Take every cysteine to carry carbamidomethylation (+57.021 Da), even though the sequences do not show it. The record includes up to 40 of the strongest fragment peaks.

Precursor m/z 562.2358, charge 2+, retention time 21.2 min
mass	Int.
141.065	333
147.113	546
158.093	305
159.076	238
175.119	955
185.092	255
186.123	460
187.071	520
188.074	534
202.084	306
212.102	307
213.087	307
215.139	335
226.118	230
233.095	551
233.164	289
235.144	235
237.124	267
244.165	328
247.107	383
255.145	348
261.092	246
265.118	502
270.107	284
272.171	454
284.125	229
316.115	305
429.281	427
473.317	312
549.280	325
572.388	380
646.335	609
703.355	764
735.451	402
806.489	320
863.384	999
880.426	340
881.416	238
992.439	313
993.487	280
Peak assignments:
175.119: y1
272.171: y2
549.280: y4
646.335: y5
703.355: y6
863.384: y7
992.439: y8
261.092: b2
158.093: y1-NH3
255.145: y2-NH3
233.095: a2
Assignment: MECGPNYPR [99%]
Modifications: only the fixed ones
Chemical formula: C46H70N14O15S2
Precursor error: -1.4 ppm
Share of listed intensity explained: 37%
Bond coverage: 7 of 8
Source protein: Ubiquitin-conjugating enzyme variant MMS2 (MMYC01_202510, A0A175WDA5)
Position in protein: 64-72
Species: Madurella mycetomatis
Neutral mass: 1122.457 Da
Residues whose order the peaks leave open: N6-Y7

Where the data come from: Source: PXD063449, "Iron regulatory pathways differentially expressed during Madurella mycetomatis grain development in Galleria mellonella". The origin of the sample is Madurella mycetomatis. Enzymatic digestion was performed using trypsin. Fragmentation was carried out by HCD, with Q Exactive as the instrument.